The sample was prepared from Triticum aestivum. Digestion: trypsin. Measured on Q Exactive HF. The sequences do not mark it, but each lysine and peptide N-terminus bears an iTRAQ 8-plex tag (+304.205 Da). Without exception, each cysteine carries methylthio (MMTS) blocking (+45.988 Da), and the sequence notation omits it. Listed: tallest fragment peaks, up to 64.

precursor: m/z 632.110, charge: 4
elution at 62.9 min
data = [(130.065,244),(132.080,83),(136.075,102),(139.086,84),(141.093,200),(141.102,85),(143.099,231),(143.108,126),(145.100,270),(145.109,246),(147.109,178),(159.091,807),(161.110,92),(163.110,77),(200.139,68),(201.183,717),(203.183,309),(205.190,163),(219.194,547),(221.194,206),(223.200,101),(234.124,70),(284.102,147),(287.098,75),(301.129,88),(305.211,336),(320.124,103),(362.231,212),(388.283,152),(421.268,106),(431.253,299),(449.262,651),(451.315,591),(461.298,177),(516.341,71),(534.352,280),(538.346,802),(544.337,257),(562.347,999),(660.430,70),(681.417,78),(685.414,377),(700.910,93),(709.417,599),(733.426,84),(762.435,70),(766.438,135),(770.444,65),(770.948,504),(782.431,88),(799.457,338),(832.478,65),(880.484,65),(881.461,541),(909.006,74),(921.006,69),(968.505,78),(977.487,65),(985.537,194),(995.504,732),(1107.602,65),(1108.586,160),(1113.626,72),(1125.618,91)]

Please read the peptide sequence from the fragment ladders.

Converting the precursor at m/z 632.110 (4+) to neutral mass gives 2524.411 Da.

y series | from C-terminus | start H2O + H+ (19.018):
y1 451.315: +432.297 = K(+304.21)
y2 538.346: +87.031 = S
y3 685.414: +147.068 = F
y4 799.457: +114.043 = N
y5 985.537: +186.080 = W
Delta mass, final y ion to intact peptide (MH+): 1539.88 = an unassigned stretch

With a proton (1.007) as the starting point, the b ladder from the N-terminus reads:
b1 362.231: +361.224 = G with the terminal +304.21
b2 449.262: +87.031 = S
b3 562.347: +113.085 = L/I
b4 709.417: +147.070 = F
b5 766.438: +57.021 = G
b6 881.461: +115.023 = D
b7 995.504: +114.043 = N
b8 1108.586: +113.082 = L/I

Given the precursor mass, the b ion at 1108.586 and the y ion at 985.537 break bonds that are 432.30 apart: K(+304.21)

So the match is GSLFGDNIKWNFSK, and its mass works out to 2524.421 Da. The ladders do not distinguish L from I.

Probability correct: 99%
Fragment annotation: imm. W 159.091; int(GDN) 287.098; int(WN) 301.129; whole tag 305.211; int(FGD) 320.124; b1 362.231; a2 421.268; b2-H2O 431.253; b2 449.262; y1 451.315; a3 534.352; y2 538.346; b3-H2O 544.337; b3 562.347; int(NIK) 660.430; a4 681.417; y3 685.414; y6-NH3 2+ 700.910; b4 709.417; int(KWN) 733.426; b9-NH3 2+ 762.435; b5 766.438; b9 2+ 770.948; y4-NH3 782.431; y4 799.457; b6 881.461; y10 2+ 909.006; b11 2+ 921.006; y5-NH3 968.505; b7-H2O 977.487; y5 985.537; b7 995.504; b8 1108.586